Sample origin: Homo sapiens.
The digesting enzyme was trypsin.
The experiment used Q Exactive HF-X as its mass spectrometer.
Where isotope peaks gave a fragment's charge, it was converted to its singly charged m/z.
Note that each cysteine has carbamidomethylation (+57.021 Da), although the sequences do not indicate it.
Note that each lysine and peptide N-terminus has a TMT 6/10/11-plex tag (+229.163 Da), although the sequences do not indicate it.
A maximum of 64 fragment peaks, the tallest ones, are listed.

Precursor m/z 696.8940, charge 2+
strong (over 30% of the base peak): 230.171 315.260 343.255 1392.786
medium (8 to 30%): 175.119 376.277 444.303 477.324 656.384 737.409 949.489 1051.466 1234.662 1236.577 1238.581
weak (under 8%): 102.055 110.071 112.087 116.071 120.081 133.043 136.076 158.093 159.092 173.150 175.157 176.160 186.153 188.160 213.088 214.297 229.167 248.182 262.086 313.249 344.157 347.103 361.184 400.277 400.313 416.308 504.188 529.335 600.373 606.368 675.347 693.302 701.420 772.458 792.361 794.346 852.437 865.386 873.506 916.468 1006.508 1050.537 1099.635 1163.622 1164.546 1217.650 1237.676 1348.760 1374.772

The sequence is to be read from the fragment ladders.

Precursor: m/z 696.8940; charge: 2+; neutral mass: 1391.773 Da.

y series, C-terminal end first, starting from the mass of water plus a proton (19.018):
y1 376.277: +357.259 = K(+229.16)
y2 477.324: +101.047 = T
y3 606.368: +129.044 = E
y4 737.409: +131.041 = M
y5 852.437: +115.028 = D
y6 949.489: +97.052 = P
y7 1050.537: +101.048 = T
Final y -> MH+: 342.24 = L/I with the terminal +229.16

Reading the b ions from the N-terminus, with a proton (1.007) as the start:
b1 343.255: +342.248 = L/I with the terminal +229.16
b2 444.303: +101.048 = T
b4 656.384: +212.081 = possibly D + P (order not shown)
b6 916.468: +260.084 = possibly E + M (order not shown)
Last b -> MH+ - H2O (whole peptide): 458.30 = possibly K(+229.16) + T (order not shown)

We match the spectrum to LTPDMETK, calculated mass 1391.774 Da. The steps do not tell L from I, so the letters chosen there are not shown by the ladders.

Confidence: almost certain
Marked peaks: 376.277: y1, 477.324: y2, 606.368: y3, 737.409: y4, 852.437: y5, 949.489: y6, 1050.537: y7, 343.255: b1, 444.303: b2, 656.384: b4, 916.468: b6, 315.260: a1, 416.308: a2, 1392.786: precursor, 102.055: imm(E), 230.171: whole tag